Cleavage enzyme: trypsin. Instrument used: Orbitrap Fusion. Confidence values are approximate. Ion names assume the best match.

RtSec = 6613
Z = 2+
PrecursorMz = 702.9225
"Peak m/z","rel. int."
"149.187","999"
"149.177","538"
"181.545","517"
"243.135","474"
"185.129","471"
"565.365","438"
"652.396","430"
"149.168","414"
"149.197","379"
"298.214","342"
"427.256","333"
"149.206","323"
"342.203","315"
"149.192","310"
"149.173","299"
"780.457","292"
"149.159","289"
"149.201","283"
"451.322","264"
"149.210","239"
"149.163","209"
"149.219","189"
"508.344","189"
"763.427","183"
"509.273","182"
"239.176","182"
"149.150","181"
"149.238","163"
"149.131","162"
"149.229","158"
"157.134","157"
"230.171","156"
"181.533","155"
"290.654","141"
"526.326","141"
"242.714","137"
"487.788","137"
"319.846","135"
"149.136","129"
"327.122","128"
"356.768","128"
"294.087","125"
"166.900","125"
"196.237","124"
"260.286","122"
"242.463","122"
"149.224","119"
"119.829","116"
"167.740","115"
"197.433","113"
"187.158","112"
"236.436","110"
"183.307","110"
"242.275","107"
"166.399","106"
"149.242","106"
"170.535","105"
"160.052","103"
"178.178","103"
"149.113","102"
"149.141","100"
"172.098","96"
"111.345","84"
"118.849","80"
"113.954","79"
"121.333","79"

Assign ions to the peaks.
ion	m/z
b2	185.129
y3	565.365
y4	652.396
b3	298.214
b4	427.256
int(LEV)	342.203
y5	780.457
y1	451.322
y2	508.344
y5-NH3	763.427
a2	157.134
b5	526.326

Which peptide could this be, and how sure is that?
{"ALLEVVQSGGK[+304.2071]": 0.99}

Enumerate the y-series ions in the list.
y1, y2, y3, y4 and y5.